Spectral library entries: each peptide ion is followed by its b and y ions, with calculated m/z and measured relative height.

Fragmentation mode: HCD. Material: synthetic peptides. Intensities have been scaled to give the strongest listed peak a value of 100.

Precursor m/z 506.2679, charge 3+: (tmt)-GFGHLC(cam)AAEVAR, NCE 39
175.1190 | 21 y1 / 246.1561 | 4 y2 / 287.1917 | 5 b1 / 314.6739 | 59 b4^2+ / 345.2245 | 14 y3 / 371.2159 | 9 b5^2+ / 388.6896 | 1 y7^2+ / 434.2601 | 14 b2 / 451.2312 | 10 b6^2+ / 474.2671 | 8 y4 /
486.7498 | 6 b7^2+ / 491.2816 | 100 b3 / 513.7611 | 1 y9^2+ / 522.2683 | 4 b8^2+ / 545.3042 | 20 y5 / 586.7896 | 3 b9^2+ / 616.3413 | 30 y6 / 628.3405 | 33 b4 / 741.4245 | 3 b5 / 776.3719 | 38 y7 /
889.4560 | 11 y8

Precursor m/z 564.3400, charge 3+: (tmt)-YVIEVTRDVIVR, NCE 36
175.1190 | 100 y1 / 274.1874 | 8 y2 / 379.2376 | 4 y6^2+ / 387.2714 | 11 y3 / 393.2336 | 25 b1 / 429.7614 | 5 y7^2+ / 479.2956 | 67 y8^2+ / 486.3398 | 54 y4 / 492.3019 | 57 b2 / 543.8170 | 4 y9^2+ /
545.8265 | 11 b7^2+ / 600.3589 | 14 y10^2+ / 601.3668 | 42 y5 / 603.3400 | 83 b8^2+ / 605.3860 | 51 b3 / 649.8932 | 27 y11^2+ / 652.8742 | 68 b9^2+ / 709.4163 | 88 b10^2+ / 734.4286 | 92 b4 / 758.9504 | 52 b11^2+ /
833.4970 | 17 b5 / 934.5447 | 4 b6 / 957.5840 | 1 y8 / 1304.7412 | 3 b9 / 1417.8252 | 2 b10

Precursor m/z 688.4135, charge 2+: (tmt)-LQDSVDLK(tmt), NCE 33
343.2543 | 42 b1 / 376.2757 | 29 y1 / 471.3128 | 20 b2 / 489.3598 | 100 y2 / 586.3398 | 69 b3 / 604.3867 | 17 y3 / 673.3718 | 13 b4 / 703.4551 | 7 y4 / 772.4402 | 9 b5 / 790.4872 | 43 y5 /
887.4672 | 53 b6 / 905.5141 | 10 y6 / 1000.5513 | 7 b7 / 1033.5728 | 12 y7

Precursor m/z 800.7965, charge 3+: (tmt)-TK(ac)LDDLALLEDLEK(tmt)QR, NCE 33
175.1190 | 34 y1 / 303.1775 | 7 y2 / 330.7213 | 28 y3^2+ / 331.2179 | 20 b1 / 422.7343 | 11 b5^2+ / 451.7847 | 100 y5^2+ / 479.2764 | 21 b6^2+ / 501.3234 | 11 b2 / 509.2982 | 31 y6^2+ / 514.7949 | 21 b7^2+ /
571.3369 | 7 b8^2+ / 573.8195 | 7 y7^2+ / 614.4075 | 8 b3 / 627.8790 | 6 b9^2+ / 630.3615 | 10 y8^2+ / 660.4354 | 6 y3 / 686.9035 | 13 y9^2+ / 722.4221 | 10 y10^2+ / 729.4344 | 21 b4 / 778.9641 | 49 y11^2+ /
836.4776 | 25 y12^2+ / 844.4614 | 45 b5 / 893.9910 | 9 y13^2+ / 902.5621 | 7 y5 / 950.5331 | 9 y14^2+ / 1017.5891 | 8 y6 / 1028.5825 | 27 b7 / 1035.5858 | 8 y15^2+ / 1049.6060 | 6 b14^2+ / 1113.6353 | 20 b15^2+ /
1141.6666 | 13 b8 / 1146.6316 | 11 y7 / 1259.7157 | 5 y8 / 1498.8202 | 10 b11

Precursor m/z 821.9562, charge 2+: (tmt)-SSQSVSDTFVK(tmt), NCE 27
317.2022 | 25 b1 / 376.2757 | 81 y1 / 404.2343 | 19 b2 / 475.3441 | 25 y2 / 532.2928 | 25 b3 / 619.3249 | 19 b4 / 622.4125 | 12 y3 / 718.3933 | 38 b5 / 723.4603 | 100 y4 / 805.4253 | 12 b6 /
838.4872 | 12 y5 / 920.4523 | 81 b7 / 925.5192 | 38 y6 / 1021.4999 | 12 b8 / 1024.5876 | 12 y7 / 1111.6196 | 19 y8 / 1168.5684 | 12 b9 / 1239.6782 | 6 y9 / 1267.6367 | 25 b10 / 1326.7102 | 12 y10

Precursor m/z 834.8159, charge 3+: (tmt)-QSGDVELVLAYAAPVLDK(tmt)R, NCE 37
175.1190 | 16 y1 / 266.6920 | 70 y2^2+ / 324.2055 | 2 y3^2+ / 358.2288 | 17 b1 / 445.2608 | 4 b2 / 478.8082 | 25 y6^2+ / 514.3267 | 16 y7^2+ / 532.3768 | 50 y2 / 549.8453 | 6 y8^2+ / 617.3092 | 34 b4 /
631.3770 | 14 y9^2+ / 647.4038 | 5 y3 / 666.8955 | 13 y10^2+ / 716.3776 | 21 b5 / 723.4375 | 14 y11^2+ / 760.4879 | 4 y4 / 772.9717 | 3 y12^2+ / 845.4202 | 100 b6 / 859.5563 | 3 y5 / 943.5693 | 7 y15^2+ /
956.6090 | 72 y6 / 958.5043 | 87 b7 / 1027.6461 | 35 y7 / 1029.5935 | 5 y17^2+ / 1057.5728 | 54 b8 / 1073.1095 | 7 y18^2+ / 1098.6832 | 41 y8 / 1164.6644 | 8 b18^2+ / 1170.6567 | 14 b9 / 1241.6938 | 15 b10 /
1261.7466 | 31 y9 / 1332.7837 | 31 y10 / 1404.7572 | 4 b11 / 1445.8678 | 19 y11 / 1475.7943 | 4 b12 / 1544.9362 | 6 y12 / 1546.8314 | 4 b13 / 1658.0203 | 3 y13

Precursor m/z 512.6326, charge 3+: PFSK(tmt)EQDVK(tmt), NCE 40
245.1284 | 32 b2 / 332.1605 | 12 b3 / 345.2128 | 22 b4^2+ / 376.2757 | 100 y1 / 409.7341 | 9 b5^2+ / 473.7634 | 4 b6^2+ / 475.3441 | 95 y2 / 531.2769 | 7 b7^2+ / 590.3711 | 48 y3 / 602.8687 | 18 y6^2+ /
646.3847 | 84 y7^2+ / 718.4297 | 16 y4 / 719.9189 | 40 y8^2+ / 847.4723 | 10 y5

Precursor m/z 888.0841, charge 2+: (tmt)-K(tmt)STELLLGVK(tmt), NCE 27
376.2757 | 100 y1 / 475.3441 | 14 y2 / 532.3656 | 72 y3 / 565.8629 | 9 b6^2+ / 587.4281 | 45 b1 / 622.4049 | 10 b7^2+ / 645.4497 | 33 y4 / 650.9156 | 14 b8^2+ / 700.4499 | 25 b9^2+ / 758.5338 | 11 y5 /
871.6178 | 21 y6 / 904.5504 | 25 b4 / 1017.6345 | 14 b5 / 1188.7401 | 25 y9 / 1243.8026 | 35 b7 / 1300.8241 | 15 b8 / 1399.8925 | 34 b9

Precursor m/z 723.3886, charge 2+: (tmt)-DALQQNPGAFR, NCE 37
175.1190 | 78 y1 / 322.1874 | 13 y2 / 345.1971 | 100 b1 / 393.2245 | 10 y3 / 416.2343 | 70 b2 / 450.2459 | 15 y4 / 529.3184 | 74 b3 / 547.2987 | 69 y5 / 657.3769 | 73 b4 / 661.3416 | 20 y6 /
785.4355 | 52 b5 / 789.4002 | 21 y7 / 899.4784 | 74 b6 / 917.4588 | 26 y8 / 996.5312 | 3 b7 / 1030.5428 | 22 y9 / 1053.5526 | 9 b8 / 1101.5800 | 81 y10 / 1124.5897 | 9 b9

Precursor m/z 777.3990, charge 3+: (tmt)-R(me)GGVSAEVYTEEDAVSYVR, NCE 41
175.1190 | 39 y1 / 274.1874 | 3 y2 / 350.7188 | 10 b5^2+ / 386.2374 | 15 b6^2+ / 400.2870 | 4 b1 / 437.2507 | 17 y3 / 450.7587 | 100 b7^2+ / 500.2929 | 23 b8^2+ / 524.2827 | 18 y4 / 581.8245 | 5 b9^2+ /
623.3511 | 20 y5 / 694.3882 | 43 y6 / 700.4304 | 5 b5 / 761.3910 | 5 b12^2+ / 771.4675 | 12 b6 / 809.4152 | 24 y7 / 900.5101 | 68 b7 / 938.4578 | 14 y8 / 999.5784 | 13 b8 / 1067.5004 | 15 y9 /
1168.5481 | 20 y10 / 1331.6113 | 9 y11

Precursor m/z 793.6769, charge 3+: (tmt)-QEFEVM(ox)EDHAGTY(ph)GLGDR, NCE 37
120.0811 | 11 imm. F / 175.1190 | 90 y1 / 290.1459 | 5 y2 / 347.1674 | 19 y3 / 358.2288 | 27 b1 / 460.2514 | 8 y4 / 487.2714 | 42 b2 / 517.2729 | 16 y5 / 563.7375 | 28 y10^2+ / 621.2510 | 6 y11^2+ /
634.3398 | 30 b3 / 695.8110 | 9 b9^2+ / 731.3295 | 5 b10^2+ / 760.3026 | 16 y6 / 763.3824 | 100 b4 / 861.3502 | 12 y7 / 862.4508 | 49 b5 / 918.3717 | 94 y8 / 989.4088 | 68 y9 / 1009.4862 | 5 b6 /
1126.4678 | 11 y10 / 1253.5558 | 12 b8

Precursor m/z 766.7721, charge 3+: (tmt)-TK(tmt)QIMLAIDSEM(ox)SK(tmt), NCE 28
305.6752 | 3 y3^2+ / 344.7415 | 3 b2^2+ / 376.2757 | 13 y1 / 408.7708 | 10 b3^2+ / 413.7125 | 2 y5^2+ / 463.3078 | 17 y2 / 465.3128 | 23 b4^2+ / 527.7680 | 3 y7^2+ / 530.8331 | 42 b5^2+ / 587.3751 | 62 b6^2+ /
610.3431 | 13 y3 / 622.8937 | 100 b7^2+ / 679.4357 | 45 b8^2+ / 736.9492 | 70 b9^2+ / 780.4652 | 15 b10^2+ / 826.4178 | 15 y5 / 844.9865 | 15 b11^2+ / 918.5042 | 3 b12^2+ / 941.4447 | 18 y6 / 962.0202 | 2 b13^2+ /
1054.5288 | 7 y7 / 1060.6589 | 2 b5 / 1125.5659 | 5 y8 / 1173.7429 | 2 b6 / 1238.6500 | 2 y9 / 1244.7800 | 3 b7

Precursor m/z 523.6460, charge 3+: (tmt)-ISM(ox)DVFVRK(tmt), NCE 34
343.2543 | 6 b1 / 376.2757 | 8 y1 / 439.2947 | 100 y5^2+ / 692.3486 | 11 b4